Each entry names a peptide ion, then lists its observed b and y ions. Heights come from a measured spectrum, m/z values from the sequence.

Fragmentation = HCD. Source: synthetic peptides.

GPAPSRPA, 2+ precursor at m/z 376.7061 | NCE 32
155.081|60 (b_2)
187.108|6 (y_2)
226.119|9 (b_3)
264.150|15 (y_5^2)
343.209|3 (y_3)
430.241|15 (y_4)
527.294|100 (y_5)
598.331|45 (y_6)

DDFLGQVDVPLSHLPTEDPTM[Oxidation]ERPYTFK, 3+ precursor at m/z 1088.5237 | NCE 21
378.130|4 (b_3)
491.214|2 (b_4)
643.316|8 (y_10^2)
676.294|2 (b_6)
775.362|3 (b_7)
864.401|3 (y_14^2)
890.389|2 (b_8)
989.457|4 (b_9)
1089.530|100 (y_18^2)
1138.057|9 (y_19^2)
1187.591|4 (y_20^2)
1188.572|2 (y_9)
1245.104|8 (y_21^2)
1285.625|1 (y_10)
1294.639|4 (y_22^2)
1358.668|1 (y_23^2)
1387.179|5 (y_24^2)
1536.769|1 (b_14)

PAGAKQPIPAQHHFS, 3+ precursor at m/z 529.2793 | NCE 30
106.050|4 (y_1)
169.097|13 (b_2)
226.119|5 (b_3)
253.118|3 (y_2)
277.158|2 (b_6^2)
297.156|11 (b_4)
325.685|40 (b_7^2)
382.227|33 (b_8^2)
390.177|9 (y_3)
412.196|26 (y_7^2)
425.251|8 (b_5)
527.236|7 (y_4)
553.309|14 (b_6)
598.830|3 (b_12^2)
645.341|1 (y_11^2)
650.362|3 (b_7)
655.295|3 (y_5)
709.370|5 (y_13^2)
726.332|6 (y_6)
744.889|6 (y_14^2)
763.446|8 (b_8)
823.385|100 (y_7)
936.469|1 (y_8)
1033.521|6 (y_9)

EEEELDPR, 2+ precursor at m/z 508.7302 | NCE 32
175.119|5 (y_1)
259.092|12 (b_2)
272.172|100 (y_2)
387.199|3 (y_3)
388.135|1 (b_3)
500.283|4 (y_4)
629.325|5 (y_5)
758.368|6 (y_6)

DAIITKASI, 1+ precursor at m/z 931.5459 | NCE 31
187.071|11 (b_2)
219.134|1 (y_2)
300.155|100 (b_3)
413.239|32 (b_4)
418.266|26 (y_4)
514.287|24 (b_5)
519.314|28 (y_5)
632.398|8 (y_6)
642.382|4 (b_6)
713.419|39 (b_7)
745.482|1 (y_7)
800.451|13 (b_8)

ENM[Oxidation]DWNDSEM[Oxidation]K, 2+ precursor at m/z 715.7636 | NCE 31
147.113|20 (y_1)
244.093|18 (b_2)
294.148|44 (y_2)
391.128|11 (b_3)
423.191|11 (y_3)
506.155|4 (b_4)
510.223|47 (y_4)
594.221|9 (y_9^2)
625.250|46 (y_5)
651.242|3 (y_10^2)
692.234|4 (b_5)
739.293|100 (y_6)
925.372|51 (y_7)
1040.399|46 (y_8)
1187.434|14 (y_9)

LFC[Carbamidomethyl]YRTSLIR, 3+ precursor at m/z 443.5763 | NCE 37
175.119|100 (y_1)
261.160|2 (b_2)
288.203|8 (y_2)
373.238|3 (y_6^2)
401.287|6 (y_3)
454.769|13 (y_7^2)
488.319|10 (y_4)
534.785|60 (y_8^2)
589.367|22 (y_5)
608.319|63 (y_9^2)
928.435|9 (b_7)
1041.519|3 (b_8)

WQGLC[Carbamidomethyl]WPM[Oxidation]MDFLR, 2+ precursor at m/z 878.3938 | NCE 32
175.119|16 (y_1)
288.203|4 (y_2)
315.145|37 (b_2)
372.167|44 (b_3)
435.271|37 (y_3)
463.217|8 (y_7^2)
485.251|5 (b_4)
550.298|11 (y_4)
556.257|3 (y_8^2)
645.281|3 (b_5)
681.339|9 (y_5)
828.374|7 (y_6)
831.361|3 (b_6)
925.427|100 (y_7)
1111.506|25 (y_8)
1271.537|32 (y_9)
1384.621|4 (y_10)
1441.642|43 (y_11)
1569.701|3 (y_12)

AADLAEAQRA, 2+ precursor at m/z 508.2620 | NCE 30
143.081|24 (b_2)
246.156|5 (y_2)
258.108|75 (b_3)
371.193|15 (b_4)
374.215|10 (y_3)
379.711|2 (y_7^2)
437.225|1 (y_8^2)
442.230|7 (b_5)
445.252|33 (y_4)
571.272|2 (b_6)
574.294|69 (y_5)
645.331|100 (y_6)
758.416|21 (y_7)
873.442|32 (y_8)
944.480|2 (y_9)

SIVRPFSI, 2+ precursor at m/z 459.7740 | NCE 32
132.102|48 (y_1)
201.123|33 (b_2)
219.134|27 (y_2)
394.227|5 (b_7^2)
456.293|21 (b_4)
463.255|15 (y_4)
553.346|4 (b_5)
619.356|27 (y_5)
700.414|36 (b_6)
718.425|100 (y_6)
787.446|66 (b_7)

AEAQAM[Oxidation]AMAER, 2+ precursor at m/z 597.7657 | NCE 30
175.119|18 (y_1)
201.087|76 (b_2)
272.124|25 (b_3)
304.162|6 (y_2)
362.659|4 (y_6^2)
375.199|17 (y_3)
398.178|4 (y_7^2)
400.183|15 (b_4)
462.207|9 (y_8^2)
471.220|9 (b_5)
497.726|9 (y_9^2)
506.239|11 (y_4)
577.276|20 (y_5)
724.312|57 (y_6)
795.349|100 (y_7)
923.407|26 (y_8)
994.444|34 (y_9)

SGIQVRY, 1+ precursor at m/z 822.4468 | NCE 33
182.081|7 (y_1)
258.145|59 (b_3)
338.182|15 (y_2)
386.203|100 (b_4)
437.251|18 (y_3)
485.272|30 (b_5)
565.309|7 (y_4)
641.373|59 (b_6)

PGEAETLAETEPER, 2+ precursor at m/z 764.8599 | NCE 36
155.081|64 (b_2)
175.119|35 (y_1)
284.124|100 (b_3)
304.162|2 (y_2)
355.161|53 (b_4)
401.214|72 (y_3)
484.204|25 (b_5)
530.257|11 (y_4)
585.251|9 (b_6)
631.305|46 (y_5)
698.336|5 (b_7)
760.347|38 (y_6)
769.373|2 (b_8)
831.384|94 (y_7)
898.415|1 (b_9)
944.468|67 (y_8)
1045.516|85 (y_9)
1174.559|43 (y_10)
1245.596|40 (y_11)
1374.638|11 (y_12)
1431.660|30 (y_13)

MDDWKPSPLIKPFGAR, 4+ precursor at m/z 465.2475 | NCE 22
247.075|6 (b_2)
274.153|3 (y_5^2)
333.543|3 (y_9^3)
362.102|3 (b_3)
394.905|3 (y_11^3)
499.629|13 (y_13^3)
499.811|10 (y_9^2)
537.972|32 (y_14^3)
547.299|10 (y_5)
576.314|100 (y_15^3)
591.853|16 (y_11^2)